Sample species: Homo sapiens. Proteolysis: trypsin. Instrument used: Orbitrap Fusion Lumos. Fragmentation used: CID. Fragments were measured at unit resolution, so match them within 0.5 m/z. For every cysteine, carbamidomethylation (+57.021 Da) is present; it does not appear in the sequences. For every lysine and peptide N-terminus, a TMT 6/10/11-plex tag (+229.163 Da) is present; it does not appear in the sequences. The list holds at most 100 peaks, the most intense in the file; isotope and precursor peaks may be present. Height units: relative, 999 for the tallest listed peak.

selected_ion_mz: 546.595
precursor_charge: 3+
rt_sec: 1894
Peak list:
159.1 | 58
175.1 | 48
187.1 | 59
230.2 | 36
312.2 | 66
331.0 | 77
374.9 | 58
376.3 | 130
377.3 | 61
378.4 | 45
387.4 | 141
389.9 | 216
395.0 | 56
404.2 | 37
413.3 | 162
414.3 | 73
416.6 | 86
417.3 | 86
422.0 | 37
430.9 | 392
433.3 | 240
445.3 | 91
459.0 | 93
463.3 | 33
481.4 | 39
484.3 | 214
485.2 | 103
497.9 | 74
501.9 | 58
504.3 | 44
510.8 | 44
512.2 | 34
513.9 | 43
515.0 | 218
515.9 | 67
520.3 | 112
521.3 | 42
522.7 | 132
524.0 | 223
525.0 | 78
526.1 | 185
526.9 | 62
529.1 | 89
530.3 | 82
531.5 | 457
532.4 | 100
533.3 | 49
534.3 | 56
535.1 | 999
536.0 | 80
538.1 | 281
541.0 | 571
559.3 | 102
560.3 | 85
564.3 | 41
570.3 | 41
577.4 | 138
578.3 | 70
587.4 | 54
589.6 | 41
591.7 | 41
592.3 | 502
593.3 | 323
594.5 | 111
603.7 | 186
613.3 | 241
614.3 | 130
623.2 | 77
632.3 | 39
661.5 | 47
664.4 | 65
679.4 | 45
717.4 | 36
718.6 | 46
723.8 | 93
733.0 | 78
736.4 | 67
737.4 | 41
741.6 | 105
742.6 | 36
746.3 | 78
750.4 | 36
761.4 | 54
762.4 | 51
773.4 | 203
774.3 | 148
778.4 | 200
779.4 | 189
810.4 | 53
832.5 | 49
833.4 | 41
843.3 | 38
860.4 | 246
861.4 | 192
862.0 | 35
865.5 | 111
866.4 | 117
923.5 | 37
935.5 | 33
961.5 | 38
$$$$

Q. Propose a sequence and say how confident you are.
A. GGTFWSCEATHR
How sure: 99%

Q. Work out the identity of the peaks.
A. 159.1 [immonium W], 175.1 [y1], 312.2 [y2], 387.4 [y6 2+], 413.3 [y3], 417.3 [a3], 430.9 [y7 2+], 433.3 [b6 2+], 445.3 [b3], 484.3 [y4], 524.0 [y8 2+], 541.0 [precursor-H2O 3+], 592.3 [b4], 613.3 [y5], 614.3 [y5 13C], 773.4 [y6], 778.4 [b5], 860.4 [y7], 865.5 [b6]

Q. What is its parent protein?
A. Phosphatidylinositol N-acetylglucosaminyltransferase subunit Q (PIGQ, Q9BRB3), residues 101 to 112.

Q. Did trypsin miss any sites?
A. No.

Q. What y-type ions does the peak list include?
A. y1, y2, y3, y4, y5, y6, y7 and y8.

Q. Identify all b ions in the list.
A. b3, b4, b5 and b6.